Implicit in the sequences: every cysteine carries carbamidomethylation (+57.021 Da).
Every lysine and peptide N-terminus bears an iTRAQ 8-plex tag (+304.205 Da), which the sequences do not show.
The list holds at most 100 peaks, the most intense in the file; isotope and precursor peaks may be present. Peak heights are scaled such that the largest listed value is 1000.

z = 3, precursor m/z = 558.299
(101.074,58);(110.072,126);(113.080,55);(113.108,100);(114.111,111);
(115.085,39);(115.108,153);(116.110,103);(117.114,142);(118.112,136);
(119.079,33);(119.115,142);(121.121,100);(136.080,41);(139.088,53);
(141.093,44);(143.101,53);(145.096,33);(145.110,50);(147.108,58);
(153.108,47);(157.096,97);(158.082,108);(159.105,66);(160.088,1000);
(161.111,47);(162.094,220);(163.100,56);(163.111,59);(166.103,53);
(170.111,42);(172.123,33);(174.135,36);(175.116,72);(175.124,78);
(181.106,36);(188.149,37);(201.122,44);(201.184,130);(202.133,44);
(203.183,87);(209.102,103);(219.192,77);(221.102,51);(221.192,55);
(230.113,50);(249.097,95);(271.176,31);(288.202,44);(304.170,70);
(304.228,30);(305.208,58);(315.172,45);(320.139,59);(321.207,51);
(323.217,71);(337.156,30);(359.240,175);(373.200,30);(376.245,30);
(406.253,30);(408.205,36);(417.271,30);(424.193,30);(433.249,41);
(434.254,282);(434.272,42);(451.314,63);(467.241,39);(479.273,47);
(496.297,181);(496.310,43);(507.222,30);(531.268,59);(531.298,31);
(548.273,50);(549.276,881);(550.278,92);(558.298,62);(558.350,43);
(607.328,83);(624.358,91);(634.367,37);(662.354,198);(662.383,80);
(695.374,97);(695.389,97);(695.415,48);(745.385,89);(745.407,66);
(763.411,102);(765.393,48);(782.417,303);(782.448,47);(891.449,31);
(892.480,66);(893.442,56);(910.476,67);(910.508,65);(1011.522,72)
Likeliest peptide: EDITQSAQHALR
Match confidence: 99%
Theoretical neutral mass: 1671.8847 Da
Intensity explained: 53%
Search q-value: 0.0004
Protein: Interleukin enhancer-binding factor 3 (Ilf3, Q9Z1X4)
Protein's organism: Mus musculus
Neutral mass: 1671.875 Da
Marked peaks: immonium H (110.072) | tag reporter (113.108) | tag reporter (114.111) | tag reporter (115.108) | tag reporter (116.110) | tag reporter (117.114) | tag reporter (118.112) | tag reporter (119.115) | tag reporter (121.121) | y1 (175.116) | int HA-CO (181.106) | int HA (209.102) | int TQ (230.113) | y2-NH3 (271.176) | y2 (288.202) | y5-NH3(2+) (304.170) | whole tag (305.208) | int AQH (337.156) | y3 (359.240) | a1 (406.253) | int SAQH (424.193) | b1 (434.254) | y4-NH3 (479.273) | y4 (496.297) | b2-H2O (531.268) | b2 (549.276) | b2 isotope (550.278) | parent(3+) (558.298) | y5-NH3 (607.328) | y5 (624.358) | a3 (634.367) | b3 (662.354) | y6 (695.389) | b4-H2O (745.407) | b4 (763.411) | y7-NH3 (765.393) | y7 (782.417) | b5 (891.449) | y8-H2O (892.480) | y8-NH3 (893.442) | y8 (910.476) | y9 (1011.522)

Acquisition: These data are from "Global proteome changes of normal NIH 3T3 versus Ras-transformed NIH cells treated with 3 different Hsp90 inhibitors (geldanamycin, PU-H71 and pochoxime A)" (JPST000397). The sample comes from Mus musculus. Sample conditions: material: cultured fibroblast cells; time: 24 h treatment; medium: DMEM with 10% fetal bovine serum; mixed in run: normal NIH-3T3 and Ras-transformed NIH-3T3 cells treated with vehicle (DMSO), geldanamycin, PU-H71 or pochoxime A. The proteins were cleaved with trypsin. Measured on TripleTOF 5600.